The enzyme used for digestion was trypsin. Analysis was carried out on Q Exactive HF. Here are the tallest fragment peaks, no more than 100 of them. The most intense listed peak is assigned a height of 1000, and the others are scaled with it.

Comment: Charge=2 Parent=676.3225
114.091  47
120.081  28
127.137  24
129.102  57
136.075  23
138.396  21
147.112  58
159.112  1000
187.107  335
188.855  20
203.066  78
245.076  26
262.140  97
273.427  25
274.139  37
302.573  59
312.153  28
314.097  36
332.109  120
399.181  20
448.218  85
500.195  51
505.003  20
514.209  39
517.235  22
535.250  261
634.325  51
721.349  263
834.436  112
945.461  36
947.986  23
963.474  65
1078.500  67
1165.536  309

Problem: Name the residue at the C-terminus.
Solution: Lysine, symbol K.

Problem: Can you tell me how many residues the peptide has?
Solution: Number of residues: 12.

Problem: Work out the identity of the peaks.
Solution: 129.102 -> y1-H2O, 147.112 -> y1, 159.112 -> a2, 187.107 -> b2, 203.066 -> SD internal, 245.076 -> DE internal, 262.140 -> y2, 274.139 -> b3, 314.097 -> SDE-H2O internal, 332.109 -> SDE internal, 448.218 -> y3, 500.195 -> b5-H2O, 517.235 -> y4-H2O, 535.250 -> y4, 634.325 -> y5, 721.349 -> y6, 834.436 -> y7, 945.461 -> y8-H2O, 963.474 -> y8, 1078.500 -> y9, 1165.536 -> y10

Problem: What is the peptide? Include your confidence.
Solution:
1. SVSDEISVSWDK [confident]

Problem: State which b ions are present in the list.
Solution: b2 and b3.